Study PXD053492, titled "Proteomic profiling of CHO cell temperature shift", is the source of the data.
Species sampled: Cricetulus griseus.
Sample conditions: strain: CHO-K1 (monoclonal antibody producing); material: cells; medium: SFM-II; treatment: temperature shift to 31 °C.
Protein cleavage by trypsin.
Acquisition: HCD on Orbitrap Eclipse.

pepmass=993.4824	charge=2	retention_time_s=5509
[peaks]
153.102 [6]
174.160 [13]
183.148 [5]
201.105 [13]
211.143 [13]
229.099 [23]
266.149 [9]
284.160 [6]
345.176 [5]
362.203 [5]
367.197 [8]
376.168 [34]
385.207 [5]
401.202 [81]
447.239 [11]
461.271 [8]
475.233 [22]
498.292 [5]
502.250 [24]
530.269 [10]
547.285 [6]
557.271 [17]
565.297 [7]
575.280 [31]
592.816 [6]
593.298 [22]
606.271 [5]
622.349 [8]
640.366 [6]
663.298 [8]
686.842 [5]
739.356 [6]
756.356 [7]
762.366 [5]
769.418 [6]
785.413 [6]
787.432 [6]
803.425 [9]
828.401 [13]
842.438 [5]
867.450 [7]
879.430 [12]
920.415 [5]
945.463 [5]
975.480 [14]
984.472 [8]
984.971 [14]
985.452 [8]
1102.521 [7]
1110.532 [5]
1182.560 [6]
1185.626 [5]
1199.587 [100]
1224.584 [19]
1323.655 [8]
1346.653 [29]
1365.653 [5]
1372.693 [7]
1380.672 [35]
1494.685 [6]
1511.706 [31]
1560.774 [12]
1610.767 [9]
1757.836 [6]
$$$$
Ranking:
1. PMFVMGVNQDKYDNSLK - 0.90
PTMs: none
Error: +5.8 ppm
Explained intensity: 36%
Bond coverage: 11 of 16
Peptide ends: one end was not made by the enzyme
Peak annotations: 461.271 (y(4)), 739.356 (y(6)), 867.450 (y(7)), 1110.532 (y(9)), 1224.584 (y(10)), 1323.655 (y(11)), 1380.672 (y(12)), 1511.706 (y(13)), 756.356 (y(13) 2+), 1610.767 (y(14)), 1757.836 (y(15)), 879.430 (y(15) 2+), 229.099 (b(2)), 376.168 (b(3)), 475.233 (b(4)), 606.271 (b(5)), 663.298 (b(6)), 762.366 (b(7)), 920.415 (b(16) 2+), 1494.685 (y(13)-NH3), 201.105 (a(2)), 447.239 (a(4)), 984.472 (prec-H2O 2+), 984.971 (prec-NH3 2+)